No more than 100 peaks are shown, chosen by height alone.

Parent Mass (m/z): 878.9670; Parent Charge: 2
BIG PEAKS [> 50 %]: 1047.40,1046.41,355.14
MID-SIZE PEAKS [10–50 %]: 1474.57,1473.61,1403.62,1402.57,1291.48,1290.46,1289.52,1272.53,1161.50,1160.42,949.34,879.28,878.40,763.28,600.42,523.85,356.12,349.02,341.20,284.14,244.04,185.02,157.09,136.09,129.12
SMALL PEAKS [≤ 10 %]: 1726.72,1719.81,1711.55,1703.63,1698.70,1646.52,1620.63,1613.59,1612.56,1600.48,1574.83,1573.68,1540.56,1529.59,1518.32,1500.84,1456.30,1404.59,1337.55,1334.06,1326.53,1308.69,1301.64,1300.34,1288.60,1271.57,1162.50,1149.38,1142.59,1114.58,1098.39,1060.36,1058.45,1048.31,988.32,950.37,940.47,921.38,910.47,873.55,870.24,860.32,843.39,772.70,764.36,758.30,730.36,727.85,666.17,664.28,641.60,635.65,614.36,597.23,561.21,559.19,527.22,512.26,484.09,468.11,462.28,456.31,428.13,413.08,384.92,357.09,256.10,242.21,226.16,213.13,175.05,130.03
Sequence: AIVAIENPADVCVISSR (almost certain)
Modified residues: none
Precursor error: +0.3 ppm
Cleavages seen: 14 of 16
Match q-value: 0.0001
Measured neutral mass: 1755.919 Da
Annotated peaks:
a(2) or y(1)-18 157.09
y(1) 175.05
b(2) 185.02
y(2)-18 244.04
a(3) 256.10
b(3) 284.14
y(3) 349.02
b(4) 355.14
b(4) 13C 356.12
y(4) 462.28
b(5) 468.11
y(10)^2 523.85
y(5) 561.21
b(6) 597.23
y(6) 664.28
y(7) 763.28
y(7) 13C 764.36
y(16)^2 843.39
y(8)-18 860.32
y(9) 949.34
y(9) 13C 950.37
y(10) 1046.41
y(10) 13C 1047.40
y(11)-18 1142.59
y(11) 1160.42
y(11) 13C 1161.50
y(12)-18 1271.57
y(12)-17 1272.53
y(12) 1289.52
y(12) 13C 1290.46
y(13) 1402.57
y(13) 13C 1403.62
y(14) 1473.61
y(14) 13C 1474.57

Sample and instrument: The sample was prepared from Xenopus laevis. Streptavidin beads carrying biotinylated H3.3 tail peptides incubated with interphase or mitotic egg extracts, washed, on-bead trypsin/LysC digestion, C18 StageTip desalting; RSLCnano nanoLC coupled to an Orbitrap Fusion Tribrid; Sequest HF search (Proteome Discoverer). Sample details: material: egg extract; extract: biotinylated H3.3 N-terminal tail peptide pull-down, streptavidin beads. Peptides were generated by digestion with trypsin. Note that fragmentation was by HCD. Expect fragment mass errors of up to 0.5 m/z.